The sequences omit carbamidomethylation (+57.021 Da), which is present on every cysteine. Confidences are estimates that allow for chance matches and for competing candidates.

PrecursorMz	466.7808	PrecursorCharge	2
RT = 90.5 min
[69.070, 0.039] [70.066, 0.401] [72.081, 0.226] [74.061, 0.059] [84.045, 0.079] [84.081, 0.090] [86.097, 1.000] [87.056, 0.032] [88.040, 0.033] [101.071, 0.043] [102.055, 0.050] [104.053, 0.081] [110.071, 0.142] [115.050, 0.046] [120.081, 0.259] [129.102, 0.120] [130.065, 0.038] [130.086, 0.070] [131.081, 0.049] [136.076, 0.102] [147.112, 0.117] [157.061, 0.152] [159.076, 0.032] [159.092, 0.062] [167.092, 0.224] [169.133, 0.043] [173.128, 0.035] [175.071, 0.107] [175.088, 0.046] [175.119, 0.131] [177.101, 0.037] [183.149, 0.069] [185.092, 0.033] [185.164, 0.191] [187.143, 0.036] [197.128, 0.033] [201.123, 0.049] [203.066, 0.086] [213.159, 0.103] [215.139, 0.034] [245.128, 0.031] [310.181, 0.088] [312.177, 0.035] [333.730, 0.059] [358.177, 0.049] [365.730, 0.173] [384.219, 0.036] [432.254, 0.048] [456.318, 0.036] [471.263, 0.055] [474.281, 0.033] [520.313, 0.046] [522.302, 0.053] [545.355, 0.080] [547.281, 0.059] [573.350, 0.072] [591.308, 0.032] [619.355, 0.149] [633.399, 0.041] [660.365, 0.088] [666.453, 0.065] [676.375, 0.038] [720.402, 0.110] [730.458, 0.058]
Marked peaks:
86.097,L/I immonium
70.066,P immonium
120.081,F immonium
72.081,V immonium
185.164,a2
619.355,y5
175.119,y1
720.402,y6
213.159,b2
310.181,y5++
74.061,T immonium
522.302,y4
201.123,internal VT
173.128,internal VT-CO
245.128,internal PF
Suggested sequence: IVTPFLSR (0.95)
Modifications: none | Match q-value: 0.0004 | Protein: Proline-rich protein 7 (Prr7, Q3V0I2) | Observed mass: 931.547 Da | Residues the ladder does not order: I1-V2, F5-S7

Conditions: The specimen is from Mus musculus. The sample: genotype: wild type. Proteins were subjected to digestion with trypsin. MS instrument: Q Exactive Plus | fragmentation: HCD.